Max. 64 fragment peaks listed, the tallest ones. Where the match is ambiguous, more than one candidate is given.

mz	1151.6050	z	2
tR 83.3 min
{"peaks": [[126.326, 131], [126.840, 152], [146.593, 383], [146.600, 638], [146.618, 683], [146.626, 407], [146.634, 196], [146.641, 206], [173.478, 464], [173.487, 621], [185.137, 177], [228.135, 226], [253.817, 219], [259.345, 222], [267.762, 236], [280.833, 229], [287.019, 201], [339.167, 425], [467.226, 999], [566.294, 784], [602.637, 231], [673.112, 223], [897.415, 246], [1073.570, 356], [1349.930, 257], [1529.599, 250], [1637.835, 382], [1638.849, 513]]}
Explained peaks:
339.17,b(3)
467.23,b(4)
566.29,b(5)
Suggested sequence: [Gln->pyro-Glu]-QQVQVVGLQEHLVNSADDVIK (90%)
Modified residues: cyclisation to pyroglutamate on the N-terminus
Molecular formula: C100H164N28O34
Calculated mass: 2301.1965 Da
Error: -0.4 ppm
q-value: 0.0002
Protein's organism: Homo sapiens
Neutral mass: 2301.195 Da
Stretches of unproven order: Q1-V3, V6-K21

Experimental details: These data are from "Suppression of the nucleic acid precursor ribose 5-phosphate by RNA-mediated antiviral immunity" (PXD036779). Sample origin: Homo sapiens. The sample: strain: HEK293 (PKR suppressed); material: cells; time: 48 h after transfection; extract: GFP-Trap pull-down, tryptic digest. Digestion protease: trypsin. Spectrometer: Orbitrap Fusion.